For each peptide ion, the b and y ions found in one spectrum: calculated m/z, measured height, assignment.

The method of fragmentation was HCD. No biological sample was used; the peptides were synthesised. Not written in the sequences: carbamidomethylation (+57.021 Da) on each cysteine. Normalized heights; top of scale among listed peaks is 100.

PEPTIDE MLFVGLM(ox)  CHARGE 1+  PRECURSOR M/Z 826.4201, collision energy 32
166.053 100 "y(1)", 245.132 89 "b(2)", 279.137 35 "y(2)", 336.159 36 "y(3)", 392.200 71 "b(3)", 435.227 35 "y(4)", 491.269 5 "b(4)", 548.290 10 "b(5)",
582.296 10 "y(5)"

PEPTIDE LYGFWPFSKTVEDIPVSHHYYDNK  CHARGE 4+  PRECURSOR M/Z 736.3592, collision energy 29
147.113 19 "y(1)", 261.156 70 "y(2)", 277.155 61 "b(2)", 334.176 42 "b(3)", 376.183 12 "y(3)", 481.245 7 "b(4)", 532.233 13 "y(8)^2+", 539.246 13 "y(4)",
630.294 90 "y(10)^2+", 667.324 19 "b(5)", 686.836 64 "y(11)^2+", 702.309 14 "y(5)", 744.349 7 "y(12)^2+", 759.371 100 "y(19)^3+", 808.871 22 "y(13)^2+", 821.397 54 "y(20)^3+",
839.368 25 "y(6)", 856.418 6 "b(21)^3+", 858.405 12 "y(14)^2+", 870.420 12 "y(21)^3+", 889.427 90 "y(22)^3+", 908.929 12 "y(15)^2+", 943.782 19 "y(23)^3+", 1016.492 19 "y(17)^2+",
1063.459 20 "y(8)", 1090.026 7 "y(18)^2+", 1138.553 62 "y(19)^2+", 1231.592 7 "y(20)^2+", 1259.580 45 "y(10)"

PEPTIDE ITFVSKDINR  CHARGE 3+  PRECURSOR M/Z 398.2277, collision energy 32
175.119 11 "y(1)", 215.139 10 "b(2)", 289.162 6 "y(2)", 323.188 9 "y(5)^2+", 366.704 25 "y(6)^2+", 402.246 31 "y(3)", 416.238 22 "y(7)^2+", 489.772 15 "y(8)^2+",
517.273 43 "y(4)", 540.296 12 "y(9)^2+", 645.368 20 "y(5)", 732.400 100 "y(6)", 831.468 38 "y(7)", 978.537 1 "y(8)"

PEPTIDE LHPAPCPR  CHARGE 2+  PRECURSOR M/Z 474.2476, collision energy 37
175.119 2 "y(1)", 251.150 48 "b(2)", 265.131 4 "y(4)^2+", 272.172 4 "y(2)", 349.176 1 "y(6)^2+", 417.706 1 "y(7)^2+", 432.202 1 "y(3)", 529.255 15 "y(4)",
600.292 6 "y(5)", 697.345 100 "y(6)"

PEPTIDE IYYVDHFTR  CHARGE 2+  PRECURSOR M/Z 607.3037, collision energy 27
175.119 5 "y(1)", 276.167 4 "y(2)", 277.155 51 "b(2)", 280.651 2 "y(4)^2+", 338.164 4 "y(5)^2+", 387.698 7 "y(6)^2+", 423.235 8 "y(3)", 440.218 19 "b(3)",
469.230 77 "y(7)^2+", 469.724 28 "b(7)^2+", 539.286 2 "b(4)", 550.762 68 "y(8)^2+", 560.294 34 "y(4)", 654.313 2 "b(5)", 675.321 44 "y(5)", 774.389 47 "y(6)",
791.372 2 "b(6)", 937.453 100 "y(7)", 938.441 40 "b(7)", 1039.488 1 "b(8)", 1100.516 21 "y(8)"

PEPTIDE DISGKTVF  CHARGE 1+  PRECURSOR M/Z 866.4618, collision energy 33
229.118 40 "b(2)", 316.150 21 "b(3)", 373.172 11 "b(4)", 494.297 10 "y(4)", 501.267 39 "b(5)", 551.319 12 "y(5)", 602.314 100 "b(6)", 638.351 16 "y(6)",
701.383 40 "b(7)"

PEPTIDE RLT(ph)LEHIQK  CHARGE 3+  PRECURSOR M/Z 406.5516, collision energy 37
147.113 31 "y(1)", 263.161 15 "y(4)^2+", 270.192 100 "b(2)", 275.171 16 "y(2)", 388.255 20 "y(3)", 525.314 12 "y(4)", 654.357 4 "y(5)", 693.333 7 "b(5)",
830.392 3 "b(6)"

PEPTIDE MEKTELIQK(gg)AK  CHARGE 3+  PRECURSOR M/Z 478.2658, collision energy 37
147.113 21 "y(1)", 218.150 39 "y(2)", 261.090 17 "b(2)", 294.677 2 "y(4)^2+", 310.141 3 "b(5)^2+", 351.219 3 "y(5)^2+", 366.683 5 "b(6)^2+", 389.185 13 "b(3)",
460.288 100 "y(3)", 472.282 20 "y(7)^2+", 490.233 14 "b(4)", 586.854 5 "y(9)^2+", 588.346 78 "y(4)", 619.276 43 "b(5)", 651.375 2 "y(10)^2+", 701.430 38 "y(5)",
732.360 58 "b(6)", 814.515 9 "y(6)", 845.444 3 "b(7)", 943.557 5 "y(7)", 1044.605 12 "y(8)"